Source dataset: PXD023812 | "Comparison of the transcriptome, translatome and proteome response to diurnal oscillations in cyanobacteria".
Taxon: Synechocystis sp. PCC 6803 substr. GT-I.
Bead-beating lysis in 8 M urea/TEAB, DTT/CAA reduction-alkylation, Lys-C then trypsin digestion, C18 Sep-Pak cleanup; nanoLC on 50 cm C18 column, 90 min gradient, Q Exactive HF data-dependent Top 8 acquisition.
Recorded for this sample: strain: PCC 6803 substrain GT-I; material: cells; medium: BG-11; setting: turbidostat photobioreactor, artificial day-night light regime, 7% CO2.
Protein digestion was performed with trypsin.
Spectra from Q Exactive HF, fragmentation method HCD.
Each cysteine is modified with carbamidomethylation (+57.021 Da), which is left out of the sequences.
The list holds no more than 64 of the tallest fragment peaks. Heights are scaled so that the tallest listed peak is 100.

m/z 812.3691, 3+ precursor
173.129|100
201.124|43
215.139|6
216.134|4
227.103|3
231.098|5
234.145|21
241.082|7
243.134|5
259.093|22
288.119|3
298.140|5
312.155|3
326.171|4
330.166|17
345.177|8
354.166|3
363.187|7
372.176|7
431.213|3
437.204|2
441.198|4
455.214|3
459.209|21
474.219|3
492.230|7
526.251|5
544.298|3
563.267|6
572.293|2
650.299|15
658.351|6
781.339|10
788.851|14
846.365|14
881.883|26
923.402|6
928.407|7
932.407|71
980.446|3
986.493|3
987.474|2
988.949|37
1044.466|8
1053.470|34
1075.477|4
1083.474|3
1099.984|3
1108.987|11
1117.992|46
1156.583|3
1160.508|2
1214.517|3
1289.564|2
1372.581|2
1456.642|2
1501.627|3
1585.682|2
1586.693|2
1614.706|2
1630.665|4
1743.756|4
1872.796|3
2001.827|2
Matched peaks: 173.129 (a2); 201.124 (b2); 215.139 (int(IT)); 216.134 (y2-H2O); 231.098 (int(TE)); 234.145 (y2); 241.082 (int(EE-H2O)); 243.134 (int(LE)); 259.093 (int(EE)); 288.119 (int(TAD)); 312.155 (b3-H2O); 330.166 (b3); 345.177 (y3-H2O); 354.166 (int(LEE-H2O)); 363.187 (y3); 372.176 (int(LEE)); 431.213 (a4); 441.198 (b4-H2O); 459.209 (b4); 474.219 (y4-H2O); 492.230 (y4); 544.298 (a5); 563.267 (y5); 572.293 (b5); 650.299 (y6); 781.339 (y7); 788.851 (y13 2+); 846.365 (y14 2+); 881.883 (y15 2+); 923.402 (y16-H2O 2+); 928.407 (y8); 932.407 (y16 2+); 988.949 (y17 2+); 1044.466 (y18-H2O 2+); 1053.470 (y18 2+); 1075.477 (y9); 1108.987 (y19-H2O 2+); 1117.992 (y19 2+)
Best candidate: SLEEITADTERDFFMSAEESK
Assignment confidence: firm
Modifications: none | Calculated mass: 2434.0846 Da | Error: +0.4 ppm | Bond coverage: 15 of 20 | From protein: ATP-dependent Clp protease proteolytic subunit 1 (clpP1, P54416) | Location: 159-179 | Neutral mass: 2434.085 Da | Residues whose order the peaks leave open: S1-L2, T9-D12, S20-K21